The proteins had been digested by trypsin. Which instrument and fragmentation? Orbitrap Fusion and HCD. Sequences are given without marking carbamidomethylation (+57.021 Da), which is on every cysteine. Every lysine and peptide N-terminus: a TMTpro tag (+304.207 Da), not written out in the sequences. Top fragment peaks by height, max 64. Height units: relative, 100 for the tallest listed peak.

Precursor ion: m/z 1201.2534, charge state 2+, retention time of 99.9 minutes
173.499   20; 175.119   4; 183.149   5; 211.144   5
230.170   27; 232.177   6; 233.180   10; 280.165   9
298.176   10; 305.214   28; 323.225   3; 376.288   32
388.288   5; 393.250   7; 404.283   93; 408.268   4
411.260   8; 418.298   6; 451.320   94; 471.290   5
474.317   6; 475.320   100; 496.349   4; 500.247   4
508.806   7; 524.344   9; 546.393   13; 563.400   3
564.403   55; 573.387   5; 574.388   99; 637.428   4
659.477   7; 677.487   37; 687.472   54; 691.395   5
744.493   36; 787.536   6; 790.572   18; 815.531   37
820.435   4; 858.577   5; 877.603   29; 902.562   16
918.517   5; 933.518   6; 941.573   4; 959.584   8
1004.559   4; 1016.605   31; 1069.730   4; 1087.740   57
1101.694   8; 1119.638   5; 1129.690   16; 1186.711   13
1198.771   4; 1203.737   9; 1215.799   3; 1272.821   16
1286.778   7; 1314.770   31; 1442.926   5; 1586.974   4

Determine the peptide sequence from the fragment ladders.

The precursor m/z of 1201.2534 at charge 2+ translates to a neutral mass of 2400.492 Da.

y series read C-terminus first; origin at water plus a proton (19.018):
y1 451.320: +432.302 = K(+304.21)
y2 564.403: +113.083 = L/I
y3 677.487: +113.084 = L/I
y4 790.572: +113.085 = L/I
y5 877.603: +87.031 = S
y7 1087.740: +210.137 = possibly L/I + P
y8 1215.799: +128.059 = Q
y9 1272.821: +57.022 = G
y11 1442.926: +170.105 = possibly A + V, or G + L/I
y13 1586.974: +144.048 = possibly G + S
From the last y ion to the whole peptide (MH+): 814.53 = an open gap

b ions, from the N-terminus, starting at a proton (1.007):
b1 404.283: +403.276 = V with the terminal +304.21
b2 475.320: +71.037 = A
b3 574.388: +99.068 = V
b4 687.472: +113.084 = L/I
b5 744.493: +57.021 = G
b6 815.531: +71.038 = A
b7 902.562: +87.031 = S
b8 959.584: +57.022 = G
b9 1016.605: +57.021 = G
b10 1129.690: +113.085 = L/I
b11 1186.711: +57.021 = G
b12 1314.770: +128.059 = Q

Result: VAVLGASGGLGQ(210.137 Da)SLLLK, incomplete where a mass is shown. L stands for leucine or isoleucine, which have the same mass.

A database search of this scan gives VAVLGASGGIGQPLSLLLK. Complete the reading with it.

210.137: PL, 210.137 by calculation
Its calculated mass is 2400.497 Da, and the precursor gives 2400.492.

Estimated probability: 0.99
Peaks accounted for: 183.149 (PL-CO internal); 211.144 (PL internal); 280.165 (PLS-H2O internal); 298.176 (PLS internal); 305.214 (cleaved tag); 376.288 (a1); 404.283 (b1); 411.260 (PLSL internal); 451.320 (y1); 475.320 (b2); 524.344 (PLSLL internal); 546.393 (a3); 564.403 (y2); 574.388 (b3); 637.428 (PLSLLL internal); 659.477 (y3-H2O); 677.487 (y3); 687.472 (b4); 744.493 (b5); 787.536 (a6); 790.572 (y4); 815.531 (b6); 877.603 (y5); 902.562 (b7); 941.573 (b8-H2O); 959.584 (b8); 1016.605 (b9); 1069.730 (y7-H2O); 1087.740 (y7); 1101.694 (a10); 1129.690 (b10); 1186.711 (b11); 1198.771 (y8-NH3); 1215.799 (y8); 1272.821 (y9); 1286.778 (a12); 1314.770 (b12); 1442.926 (y11); 1586.974 (y13)